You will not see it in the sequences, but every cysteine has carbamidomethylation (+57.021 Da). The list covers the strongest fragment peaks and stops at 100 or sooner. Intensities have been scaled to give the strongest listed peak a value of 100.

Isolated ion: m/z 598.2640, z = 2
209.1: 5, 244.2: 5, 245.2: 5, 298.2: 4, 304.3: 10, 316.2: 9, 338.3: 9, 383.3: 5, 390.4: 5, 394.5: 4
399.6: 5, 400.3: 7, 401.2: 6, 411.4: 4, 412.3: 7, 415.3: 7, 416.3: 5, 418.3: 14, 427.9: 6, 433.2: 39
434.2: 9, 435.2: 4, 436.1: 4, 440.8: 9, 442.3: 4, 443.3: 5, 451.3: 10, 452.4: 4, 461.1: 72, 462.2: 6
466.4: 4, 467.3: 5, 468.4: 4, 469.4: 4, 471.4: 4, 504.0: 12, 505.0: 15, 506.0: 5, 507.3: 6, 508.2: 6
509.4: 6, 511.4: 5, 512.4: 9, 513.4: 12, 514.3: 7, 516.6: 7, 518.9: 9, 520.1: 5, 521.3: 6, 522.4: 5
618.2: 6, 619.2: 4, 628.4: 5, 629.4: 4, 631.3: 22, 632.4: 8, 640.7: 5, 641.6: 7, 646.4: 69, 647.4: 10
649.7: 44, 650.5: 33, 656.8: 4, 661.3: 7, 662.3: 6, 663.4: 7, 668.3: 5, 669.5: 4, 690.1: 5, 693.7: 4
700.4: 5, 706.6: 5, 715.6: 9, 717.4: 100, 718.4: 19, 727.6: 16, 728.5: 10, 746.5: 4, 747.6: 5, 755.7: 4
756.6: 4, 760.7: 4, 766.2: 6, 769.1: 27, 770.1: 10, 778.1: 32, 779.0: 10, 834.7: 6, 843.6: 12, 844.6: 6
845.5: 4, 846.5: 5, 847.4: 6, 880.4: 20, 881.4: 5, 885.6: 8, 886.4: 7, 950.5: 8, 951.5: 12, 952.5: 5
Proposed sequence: EDAYAVNERE
Confidence: 99%
Modifications: none
Elemental formula: C49H74N14O21
Precursor error: -1.5 ppm
Matched intensity: 43%
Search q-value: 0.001
Protein match: Sec-independent protein translocase protein TatC (tatC, Q6MGQ9)
Position in protein: 244-253
Species: Bdellovibrio bacteriovorus
Matched peaks:
304.3: y2+
433.2: y3+
646.4: y5+
717.4: y6+
880.4: y7+
440.8: y7++
951.5: y8+
316.2: b3+
415.3: y3-H2O+
628.4: y5-H2O+
700.4: y6-NH3+
298.2: b3-H2O+
461.1: b4-H2O+
631.3: b6-H2O+
451.3: a4+
434.2: y3+ isotope
462.2: b4-H2O+ isotope
632.4: b6-H2O+ isotope
647.4: y5+ isotope
718.4: y6+ isotope
881.4: y7+ isotope
952.5: y8+ isotope

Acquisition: Experimental condition: organism: Bdellovibrio bacteriovorus; material: cells; extract: sucrose gradient top fraction (soluble cytosolic proteins); method: LTQ Orbitrap Velos, CID, 120 min stepped gradient. The protease here was trypsin. The peptide ions were fragmented by CID. MS2 resolution: low (0.5 m/z tolerance).